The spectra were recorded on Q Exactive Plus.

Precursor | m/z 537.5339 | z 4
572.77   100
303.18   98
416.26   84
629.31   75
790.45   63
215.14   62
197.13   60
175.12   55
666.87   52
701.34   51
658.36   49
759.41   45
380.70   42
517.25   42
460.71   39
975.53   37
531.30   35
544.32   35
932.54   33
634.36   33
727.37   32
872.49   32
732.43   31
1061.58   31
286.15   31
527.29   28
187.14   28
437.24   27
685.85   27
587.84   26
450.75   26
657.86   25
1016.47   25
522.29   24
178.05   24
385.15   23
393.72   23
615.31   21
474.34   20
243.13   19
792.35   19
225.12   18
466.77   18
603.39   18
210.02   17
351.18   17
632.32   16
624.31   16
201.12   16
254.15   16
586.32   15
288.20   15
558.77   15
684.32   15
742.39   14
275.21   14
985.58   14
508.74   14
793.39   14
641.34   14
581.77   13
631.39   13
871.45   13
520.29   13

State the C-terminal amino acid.
That is arginine (R).

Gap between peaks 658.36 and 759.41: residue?
gap=101.05; residue=threonine (T); residue mass=101.05

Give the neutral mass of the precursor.
(m/z − 1.00728) × 4 = 2146.106 Da.

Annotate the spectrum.
175.12 y1
303.18 y2
416.26 y3
544.32 y4
658.36 y5
759.41 y6
872.49 y7
985.58 y8
243.13 b2
581.77 b10++
286.15 y2-NH3
527.29 y4-NH3
641.34 y5-NH3
742.39 y6-NH3
225.12 b2-H2O
385.15 b3-H2O
1016.47 b9-H2O
508.74 b9-H2O++
572.77 b10-H2O++
629.31 b11-H2O++
685.85 b12-H2O++
215.14 a2

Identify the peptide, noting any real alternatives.
* ELC[Carbamidomethyl]GPRPSHQLLTNQLQR - confident, 99%

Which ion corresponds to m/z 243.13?
m/z: 243.13 | Ion: b2 | Description: the first 2 residues (EL), charge 1+

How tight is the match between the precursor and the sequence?
The computed m/z is 537.5339; the error is therefore 0.0 ppm.